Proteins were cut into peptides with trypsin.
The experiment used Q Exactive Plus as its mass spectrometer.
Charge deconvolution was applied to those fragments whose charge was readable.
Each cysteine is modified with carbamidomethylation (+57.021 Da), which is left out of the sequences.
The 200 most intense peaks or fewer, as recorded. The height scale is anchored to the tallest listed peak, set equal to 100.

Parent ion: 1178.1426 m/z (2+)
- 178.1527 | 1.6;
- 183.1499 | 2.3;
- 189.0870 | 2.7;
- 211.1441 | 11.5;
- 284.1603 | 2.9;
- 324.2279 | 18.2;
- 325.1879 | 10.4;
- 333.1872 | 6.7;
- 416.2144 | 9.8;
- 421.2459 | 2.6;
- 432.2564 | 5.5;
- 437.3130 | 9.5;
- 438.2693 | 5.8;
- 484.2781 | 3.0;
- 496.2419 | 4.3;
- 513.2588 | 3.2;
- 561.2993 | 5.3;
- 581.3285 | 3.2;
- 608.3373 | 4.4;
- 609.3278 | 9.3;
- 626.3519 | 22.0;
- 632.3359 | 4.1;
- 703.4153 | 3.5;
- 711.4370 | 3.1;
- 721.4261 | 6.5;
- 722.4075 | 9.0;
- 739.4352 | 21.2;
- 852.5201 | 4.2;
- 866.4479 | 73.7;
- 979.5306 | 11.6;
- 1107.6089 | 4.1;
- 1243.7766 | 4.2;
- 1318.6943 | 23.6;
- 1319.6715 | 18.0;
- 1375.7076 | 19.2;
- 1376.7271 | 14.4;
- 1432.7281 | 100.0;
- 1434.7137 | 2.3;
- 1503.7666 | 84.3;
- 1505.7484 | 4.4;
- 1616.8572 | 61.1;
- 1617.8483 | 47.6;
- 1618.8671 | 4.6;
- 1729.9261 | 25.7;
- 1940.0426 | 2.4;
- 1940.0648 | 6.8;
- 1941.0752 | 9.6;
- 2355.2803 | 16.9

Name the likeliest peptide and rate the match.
{"STLNPLIIAGGPNGALPHAEVTGR": "99%"}

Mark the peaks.
1432.7281 y15+
1503.7666 y16+
866.4479 y8+
1616.8572 y17+
1617.8483 y17+ iso1
1729.9261 y18+
1318.6943 y13+
626.3519 b6+
739.4352 b7+
1375.7076 y14+
324.2279 internal PLI
2355.2803 parent+
979.5306 y9+
211.1441 internal PL
325.1879 internal LNP
416.2144 b4+
1941.0752 y20+ iso1
437.3130 internal PLII
609.3278 b6-NH3+
722.4075 b7-NH3+
1940.0648 y20+
333.1872 y3+
721.4261 b7-H2O+
438.2693 internal LNPL
432.2564 y4+
561.2993 y5+
608.3373 b6-H2O+
496.2419 b5-NH3+
852.5201 b8+
632.3359 y6+
711.4370 a7+
284.1603 b3-H2O+
189.0870 b2+
183.1499 internal PL-CO

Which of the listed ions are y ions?
y3, y4, y5, y6, y8, y9, y13, y14, y15, y16, y17, y18 and y20.